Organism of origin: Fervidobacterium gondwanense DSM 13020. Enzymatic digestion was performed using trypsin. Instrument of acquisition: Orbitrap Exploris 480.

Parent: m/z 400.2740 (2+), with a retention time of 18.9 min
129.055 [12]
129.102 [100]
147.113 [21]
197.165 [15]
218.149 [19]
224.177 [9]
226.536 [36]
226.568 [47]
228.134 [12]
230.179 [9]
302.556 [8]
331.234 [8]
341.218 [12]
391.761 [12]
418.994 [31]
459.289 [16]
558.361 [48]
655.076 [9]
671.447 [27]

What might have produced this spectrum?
{"KLVGALAK": "99%"}

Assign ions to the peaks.
147.113 = y1; 218.149 = y2; 331.234 = y3; 459.289 = y5; 558.361 = y6; 671.447 = y7; 129.102 = y1-H2O; 224.177 = b2-H2O; 391.761 = p-NH3^2; 228.134 = internal-VGA; 341.218 = internal-LVGA

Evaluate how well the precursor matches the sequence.
Calc. m/z 400.2736, error +0.9 ppm.

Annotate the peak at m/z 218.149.
That peak, m/z 218.149, is y2: the last 2 residues (AK), charge 1+.

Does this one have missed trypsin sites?
Yes; the enzyme missed 1, after K1.